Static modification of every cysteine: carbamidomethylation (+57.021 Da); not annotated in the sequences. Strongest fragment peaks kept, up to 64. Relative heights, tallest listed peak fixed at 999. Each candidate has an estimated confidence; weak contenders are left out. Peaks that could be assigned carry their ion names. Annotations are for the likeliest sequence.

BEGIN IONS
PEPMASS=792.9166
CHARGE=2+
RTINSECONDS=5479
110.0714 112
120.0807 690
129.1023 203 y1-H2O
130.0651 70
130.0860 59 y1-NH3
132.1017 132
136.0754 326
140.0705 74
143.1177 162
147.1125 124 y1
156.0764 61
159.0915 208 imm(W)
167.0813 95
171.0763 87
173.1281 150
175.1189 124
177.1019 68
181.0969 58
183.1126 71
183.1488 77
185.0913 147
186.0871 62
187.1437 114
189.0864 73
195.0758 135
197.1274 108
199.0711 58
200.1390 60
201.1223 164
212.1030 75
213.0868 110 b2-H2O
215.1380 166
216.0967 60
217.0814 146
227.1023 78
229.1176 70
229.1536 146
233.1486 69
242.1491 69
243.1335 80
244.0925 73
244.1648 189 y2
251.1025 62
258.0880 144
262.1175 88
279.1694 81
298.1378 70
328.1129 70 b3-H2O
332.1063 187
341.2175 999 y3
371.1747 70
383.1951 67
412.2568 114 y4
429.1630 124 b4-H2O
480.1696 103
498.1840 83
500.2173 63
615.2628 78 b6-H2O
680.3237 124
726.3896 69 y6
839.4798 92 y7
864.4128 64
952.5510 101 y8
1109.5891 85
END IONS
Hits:
* ETDTSVLIQWAPPK, probability 99%
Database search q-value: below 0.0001
Source protein: Myomesin-2 isoform X1 (myom2b, A0AC58H3X5)
Position in protein: 580-593
Taxon: Danio rerio
Precursor neutral mass: 1583.819 Da
Order taken from the database: E1-V6, Q9-W10

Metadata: The sample was prepared from Danio rerio. Sample details: material: whole larvae; time: 6 days post fertilization. Peptides were produced with trypsin as the protease. MS/MS acquired on Q Exactive.